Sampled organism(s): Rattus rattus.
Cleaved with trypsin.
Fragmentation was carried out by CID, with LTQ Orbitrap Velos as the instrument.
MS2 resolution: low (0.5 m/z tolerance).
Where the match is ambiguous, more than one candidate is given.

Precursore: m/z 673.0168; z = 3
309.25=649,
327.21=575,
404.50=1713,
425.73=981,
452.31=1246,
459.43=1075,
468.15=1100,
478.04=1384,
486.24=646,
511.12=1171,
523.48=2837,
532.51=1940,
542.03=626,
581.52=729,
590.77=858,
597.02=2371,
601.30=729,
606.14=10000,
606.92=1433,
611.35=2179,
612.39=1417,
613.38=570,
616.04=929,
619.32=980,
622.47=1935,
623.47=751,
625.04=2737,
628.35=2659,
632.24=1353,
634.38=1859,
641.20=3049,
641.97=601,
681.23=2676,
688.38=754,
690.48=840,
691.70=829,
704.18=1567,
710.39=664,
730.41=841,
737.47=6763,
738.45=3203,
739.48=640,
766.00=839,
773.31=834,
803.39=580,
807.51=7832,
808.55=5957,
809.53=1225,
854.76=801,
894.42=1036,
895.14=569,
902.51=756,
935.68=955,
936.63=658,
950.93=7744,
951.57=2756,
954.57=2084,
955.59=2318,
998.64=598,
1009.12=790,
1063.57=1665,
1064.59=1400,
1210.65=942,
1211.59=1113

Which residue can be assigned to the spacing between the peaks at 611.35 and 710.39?
A residue mass of 99.07, that of valine (V), matches the observed gap of 99.04.

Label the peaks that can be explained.
611.35 (y6), 710.39 (y7), 807.51 (y8), 404.50 (y8^2+), 954.57 (y9), 478.04 (y9^2+), 542.03 (y10^2+), 641.20 (y12^2+), 452.31 (b1), 622.47 (b3), 737.47 (b4), 935.68 (b6), 1063.57 (b7), 1210.65 (b8), 606.14 (b8^2+), 704.18 (b10^2+), 950.93 (b15^2+), 597.02 (b8-H2O^2+), 623.47 (b3 M+1), 738.45 (b4 M+1), 936.63 (b6 M+1), 1064.59 (b7 M+1)

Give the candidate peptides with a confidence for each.
[iTRAQ8plex]-M[Oxidation]GLDPTQFPVGEHGIV
Match probability: 99%

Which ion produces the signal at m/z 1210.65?
It is b8 at m/z 1210.65: the first 8 residues (MGLDPTQF), charge 1+.

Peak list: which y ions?
y6, y7, y8, y9, y10 and y12.

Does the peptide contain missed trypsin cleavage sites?
Missed cleavages: none.

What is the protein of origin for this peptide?
Methylthioribulose-1-phosphate dehydratase (Apip, D3ZUI1, Rattus norvegicus), residues 226 to 241.